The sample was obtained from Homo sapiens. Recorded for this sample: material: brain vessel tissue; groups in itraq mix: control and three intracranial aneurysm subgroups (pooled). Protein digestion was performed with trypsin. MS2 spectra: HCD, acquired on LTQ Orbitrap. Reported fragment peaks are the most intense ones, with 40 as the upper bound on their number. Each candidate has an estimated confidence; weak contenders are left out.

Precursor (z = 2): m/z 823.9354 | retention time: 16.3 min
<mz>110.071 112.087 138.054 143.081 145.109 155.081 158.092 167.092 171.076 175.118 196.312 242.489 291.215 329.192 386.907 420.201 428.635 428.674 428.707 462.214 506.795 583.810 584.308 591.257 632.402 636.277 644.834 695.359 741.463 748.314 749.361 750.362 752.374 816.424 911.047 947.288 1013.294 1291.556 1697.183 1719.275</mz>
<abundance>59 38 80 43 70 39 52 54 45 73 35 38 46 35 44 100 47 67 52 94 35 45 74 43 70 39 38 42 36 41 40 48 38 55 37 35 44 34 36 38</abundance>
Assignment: (itraq4)-NTK(itraq4)HEISEMNR - 98%
Elemental formula: C62[13C]6H115N21[15N]2O22S | Theoretical neutral mass: 1645.8450 Da | Error: +6.8 ppm | Cleavages seen: 5 of 10 | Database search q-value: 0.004 | Observed mass: 1645.856 Da | Stretches of unproven order: N1-K3, H4-E5, S7-E8, M9-N10
Fragment annotation: 110.07 = immonium H | 112.09 = immonium R-NH3 | 145.11 = intact tag | 158.09 = y(1)-NH3 | 175.12 = y(1) | 420.20 = y(3) | 632.40 = b(3) | 636.28 = y(5) | 749.36 = y(6)